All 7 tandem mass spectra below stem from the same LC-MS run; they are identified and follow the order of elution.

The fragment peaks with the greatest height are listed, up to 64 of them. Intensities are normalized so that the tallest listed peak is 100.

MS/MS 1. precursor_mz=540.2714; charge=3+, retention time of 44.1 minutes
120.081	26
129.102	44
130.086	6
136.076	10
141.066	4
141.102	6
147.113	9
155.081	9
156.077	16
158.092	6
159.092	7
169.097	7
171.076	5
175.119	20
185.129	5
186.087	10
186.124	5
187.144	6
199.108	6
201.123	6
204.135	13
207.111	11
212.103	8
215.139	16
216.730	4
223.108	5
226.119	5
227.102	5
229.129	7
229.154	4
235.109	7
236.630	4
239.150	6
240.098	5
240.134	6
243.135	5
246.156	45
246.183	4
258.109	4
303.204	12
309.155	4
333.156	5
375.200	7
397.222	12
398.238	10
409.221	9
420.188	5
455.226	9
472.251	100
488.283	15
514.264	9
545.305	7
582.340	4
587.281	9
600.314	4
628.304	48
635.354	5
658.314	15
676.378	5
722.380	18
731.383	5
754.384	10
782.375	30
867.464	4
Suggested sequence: LEKNFDTLADPEAR (secure)
Precursor error: -4.6 ppm
Bond coverage: 7 of 13
Stretches of unproven order: L1-E2, K3-L8
Fragment matches: 175.119 y1+, 246.156 y2+, 375.200 y3+, 472.251 y4+, 236.630 y4++, 587.281 y5+, 658.314 y6+, 243.135 b2+, 158.092 y1-NH3+, 229.129 y2-NH3+, 455.226 y4-NH3+, 754.384 y7-NH3+, 215.139 a2+, 120.081 immonium F
Probably mixed in: VREENPGISFGQVGK (3+, m/z 539.62): 147.113 y1+, 204.135 y2+, 303.204 y3+, 488.283 y5+, 514.264 b4+, 628.304 b5+, 635.354 y6+, 722.380 y7+, 782.375 b7+

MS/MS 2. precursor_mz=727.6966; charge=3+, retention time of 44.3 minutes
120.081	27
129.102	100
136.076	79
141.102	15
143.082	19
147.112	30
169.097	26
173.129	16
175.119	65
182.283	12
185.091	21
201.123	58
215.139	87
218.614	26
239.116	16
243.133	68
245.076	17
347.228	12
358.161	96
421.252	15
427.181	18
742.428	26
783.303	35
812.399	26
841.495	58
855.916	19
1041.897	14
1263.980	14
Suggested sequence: LEDLSPSTHNMDVPNVTRR (probable)
Precursor error: +1.6 ppm
Bond coverage: 7 of 18
Stretches of unproven order: L1-E2, P6-D12, P14-R18
Fragment matches: 175.119 y1+, 742.428 y6+, 841.495 y7+, 421.252 y7++, 812.399 y14++, 855.916 y15++, 243.133 b2+, 358.161 b3+, 215.139 a2+, 173.129 int. LS-CO, 185.091 int. SP, 201.123 int. LS, 245.076 int. ED

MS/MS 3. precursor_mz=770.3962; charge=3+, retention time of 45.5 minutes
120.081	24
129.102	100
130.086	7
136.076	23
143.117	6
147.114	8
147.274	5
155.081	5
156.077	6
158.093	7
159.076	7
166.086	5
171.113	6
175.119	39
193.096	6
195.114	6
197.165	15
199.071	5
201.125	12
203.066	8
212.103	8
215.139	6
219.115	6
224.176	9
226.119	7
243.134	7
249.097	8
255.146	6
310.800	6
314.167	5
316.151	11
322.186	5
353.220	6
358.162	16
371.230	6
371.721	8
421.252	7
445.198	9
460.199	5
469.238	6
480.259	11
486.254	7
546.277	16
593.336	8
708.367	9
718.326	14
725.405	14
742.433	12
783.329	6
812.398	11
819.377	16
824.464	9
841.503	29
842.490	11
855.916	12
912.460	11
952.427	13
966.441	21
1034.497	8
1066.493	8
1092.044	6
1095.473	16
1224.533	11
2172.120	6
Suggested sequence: KLEDLSPSTHNMDVPNVTRR (probable)
Precursor error: +3.2 ppm
Bond coverage: 8 of 19
Stretches of unproven order: K1-L2, P7-D13, P15-R19
Fragment matches: 175.119 y1+, 742.433 y6+, 371.721 y6++, 841.503 y7+, 421.252 y7++, 812.398 y14++, 855.916 y15++, 912.460 y16++, 1034.497 y18++, 371.230 b3+, 486.254 b4+, 158.093 y1-NH3+, 725.405 y6-NH3+, 824.464 y7-NH3+, 224.176 b2-H2O+, 353.220 b3-H2O+, 469.238 b4-NH3+, 546.277 b10-NH3++, 316.151 int. DLS, 358.162 int. LED

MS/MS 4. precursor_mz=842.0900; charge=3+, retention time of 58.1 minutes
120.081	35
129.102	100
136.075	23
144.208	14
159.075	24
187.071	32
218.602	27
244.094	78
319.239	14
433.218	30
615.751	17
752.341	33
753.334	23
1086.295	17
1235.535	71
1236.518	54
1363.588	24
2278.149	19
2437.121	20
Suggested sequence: DAGLKVVIDLHGAPGSQNGFDNSGR (probable)
Precursor error: +0.6 ppm
Bond coverage: 6 of 24
Stretches of unproven order: D1-A2, L4-H11, G12-A13, P14-N18, G19-D21, N22-R25
Fragment matches: 433.218 y4+, 752.341 y7+, 1235.535 y12+, 1363.588 y14+, 187.071 b2+, 244.094 b3+, 159.075 a2+, 120.081 immonium F

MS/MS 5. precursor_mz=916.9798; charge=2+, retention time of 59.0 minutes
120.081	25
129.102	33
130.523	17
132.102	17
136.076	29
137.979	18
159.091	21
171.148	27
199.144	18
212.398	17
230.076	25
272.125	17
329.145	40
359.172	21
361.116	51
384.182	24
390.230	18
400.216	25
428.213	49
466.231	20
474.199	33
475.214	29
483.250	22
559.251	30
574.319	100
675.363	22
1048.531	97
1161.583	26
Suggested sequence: VVDNMIIPEFTPSSGVK (probable)
Precursor error: +3.3 ppm
Bond coverage: 7 of 16
Stretches of unproven order: D3-N4, P8-F10, P12-S13, S14-K17
Fragment matches: 390.230 y4+, 574.319 y6+, 675.363 y7+, 1048.531 y10+, 199.144 b2+, 428.213 b4+, 559.251 b5+, 129.102 y1-H2O+, 171.148 a2+, 400.216 a4+, 230.076 int. DN, 272.125 int. PSS, 329.145 int. VDN, 359.172 int. NMI, 361.116 int. DNM, 474.199 int. DNMI, 475.214 int. PEFT, 120.081 immonium F

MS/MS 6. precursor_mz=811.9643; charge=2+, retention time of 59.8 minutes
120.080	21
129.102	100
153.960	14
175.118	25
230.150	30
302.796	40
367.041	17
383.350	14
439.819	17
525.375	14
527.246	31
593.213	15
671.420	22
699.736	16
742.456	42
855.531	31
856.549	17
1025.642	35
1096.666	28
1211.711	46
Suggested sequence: [Gln->pyro-Glu]-QATKDAGLIAGLNVLR (probable)
Precursor error: -0.7 ppm
Bond coverage: 7 of 15
Stretches of unproven order: Q1-K4, G7-L8, G11-L15
Fragment matches: 175.118 y1+, 671.420 y6+, 742.456 y7+, 855.531 y8+, 1025.642 y10+, 1096.666 y11+, 1211.711 y12+, 527.246 b5+, 230.150 int. TK

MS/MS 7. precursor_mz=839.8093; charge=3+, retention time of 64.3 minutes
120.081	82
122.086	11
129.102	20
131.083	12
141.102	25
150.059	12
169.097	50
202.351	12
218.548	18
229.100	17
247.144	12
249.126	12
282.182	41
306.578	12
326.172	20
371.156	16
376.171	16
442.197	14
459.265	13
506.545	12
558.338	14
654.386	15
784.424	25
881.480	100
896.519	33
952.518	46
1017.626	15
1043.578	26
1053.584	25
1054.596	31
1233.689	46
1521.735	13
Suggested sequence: KLVGNAALEFVAAPALAPPEVAVNR (probable)
Precursor error: -2.2 ppm
Bond coverage: 9 of 24
Stretches of unproven order: K1-A7, L8-E9, V11-A13, P14-L16, P19-E20, A22-R25
Fragment matches: 459.265 y4+, 558.338 y5+, 784.424 y7+, 881.480 y8+, 952.518 y9+, 1233.689 y12+, 654.386 b7+, 896.519 b9+, 1043.578 b10+, 141.102 int. AP-CO, 169.097 int. AP, 247.144 int. FV, 282.182 int. PAL, 326.172 int. PEV, 120.081 immonium F

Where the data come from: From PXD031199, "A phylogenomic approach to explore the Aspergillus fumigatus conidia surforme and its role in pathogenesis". Digestion protease: trypsin. Tandem mass spectra were obtained on Q Exactive HF.